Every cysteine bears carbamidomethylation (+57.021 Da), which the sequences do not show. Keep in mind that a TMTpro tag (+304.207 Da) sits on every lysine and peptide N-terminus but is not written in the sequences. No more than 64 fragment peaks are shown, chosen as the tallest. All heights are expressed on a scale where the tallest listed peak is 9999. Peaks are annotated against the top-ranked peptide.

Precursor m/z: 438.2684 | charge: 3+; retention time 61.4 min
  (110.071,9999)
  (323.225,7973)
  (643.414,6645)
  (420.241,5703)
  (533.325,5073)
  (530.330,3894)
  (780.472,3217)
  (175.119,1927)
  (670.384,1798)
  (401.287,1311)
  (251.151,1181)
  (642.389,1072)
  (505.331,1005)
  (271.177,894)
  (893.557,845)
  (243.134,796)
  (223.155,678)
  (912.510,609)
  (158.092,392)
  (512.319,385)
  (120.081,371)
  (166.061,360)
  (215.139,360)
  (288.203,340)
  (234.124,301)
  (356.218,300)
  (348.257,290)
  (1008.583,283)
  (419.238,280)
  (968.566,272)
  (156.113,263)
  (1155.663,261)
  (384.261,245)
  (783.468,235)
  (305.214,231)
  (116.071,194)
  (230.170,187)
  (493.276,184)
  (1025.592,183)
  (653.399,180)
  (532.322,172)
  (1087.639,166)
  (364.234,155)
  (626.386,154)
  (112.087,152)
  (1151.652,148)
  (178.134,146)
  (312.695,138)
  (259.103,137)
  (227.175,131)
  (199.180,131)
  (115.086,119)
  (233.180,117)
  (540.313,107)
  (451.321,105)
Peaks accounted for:
- y1 +R, 175.12
- y2 +L, 288.20
- y3 +I, 401.29
- y4 +E, 530.33
- y5 +L, 643.41
- y6 +H, 780.47
- y7 +L, 893.56
- b1 +D, 420.24
- b2 +L, 533.33
- b3 +H, 670.38
- b4 +L, 783.47
- b5 +E, 912.51
- b6 +I, 1025.59
- y1-NH3, 158.09
- y2-NH3, 271.18
- y3-NH3, 384.26
- y4-H2O, 512.32
- y5-NH3, 626.39
- a2, 505.33
- a3, 642.39
- int. IL-CO, 199.18
- int. LE-CO, 215.14
- int. LH-CO, 223.16
- int. IL, 227.18
- int. LE, 243.13
- int. LH, 251.15
- int. LEI, 356.22
- int. LHL, 364.23
- int. LHLE, 493.28
- imm(H), 110.07
- imm(R-NH3), 112.09
- tag ion, 305.21
Likeliest peptide: DLHLEILR - secure
Intensity explained: 80%; Measured neutral mass: 1311.783 Da; Order taken from the database: none

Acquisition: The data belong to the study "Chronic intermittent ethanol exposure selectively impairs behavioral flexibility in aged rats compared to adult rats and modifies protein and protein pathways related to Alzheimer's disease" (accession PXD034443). Sampled organism(s): Rattus norvegicus. Conditions of this sample: material: hippocampus; time: aged (70 weeks old at start); tmt mix: ethanol gavage and water gavage rats; fraction: 3. Enzymatic digestion was performed using trypsin. MS used: Q Exactive HF.